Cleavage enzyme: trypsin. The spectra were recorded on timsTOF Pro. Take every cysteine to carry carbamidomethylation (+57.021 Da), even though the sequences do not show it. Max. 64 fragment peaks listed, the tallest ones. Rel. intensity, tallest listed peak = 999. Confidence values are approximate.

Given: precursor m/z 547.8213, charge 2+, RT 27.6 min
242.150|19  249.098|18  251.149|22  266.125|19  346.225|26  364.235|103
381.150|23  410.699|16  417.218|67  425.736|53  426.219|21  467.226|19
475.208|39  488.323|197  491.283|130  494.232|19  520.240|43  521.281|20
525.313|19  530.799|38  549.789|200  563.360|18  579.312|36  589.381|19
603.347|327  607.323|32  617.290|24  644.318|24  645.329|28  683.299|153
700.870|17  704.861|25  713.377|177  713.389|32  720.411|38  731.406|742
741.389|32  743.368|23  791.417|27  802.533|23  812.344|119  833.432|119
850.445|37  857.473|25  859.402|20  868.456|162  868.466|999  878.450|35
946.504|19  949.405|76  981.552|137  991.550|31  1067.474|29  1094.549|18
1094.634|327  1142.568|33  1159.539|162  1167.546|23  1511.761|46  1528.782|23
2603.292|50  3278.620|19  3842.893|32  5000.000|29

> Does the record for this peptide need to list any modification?
None to report.

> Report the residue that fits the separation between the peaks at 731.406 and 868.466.
Peak-to-peak difference 137.060; matches histidine (H), residue mass 137.059.

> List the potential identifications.
* LLHQDLISR, near certain

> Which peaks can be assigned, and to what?
251.15 int LH
266.13 int HQ
346.23 b3-H2O
364.24 b3
381.15 int HQD
425.74 y7-H2O++
426.22 y7-NH3++
488.32 y4
491.28 y8++
603.35 y5
607.32 b5
713.39 y6-H2O
720.41 b6
731.41 y6
850.45 y7-H2O
868.47 y7
981.55 y8
1094.63 p

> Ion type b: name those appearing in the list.
b3, b5 and b6.

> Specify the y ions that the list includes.
y4, y5, y6, y7 and y8.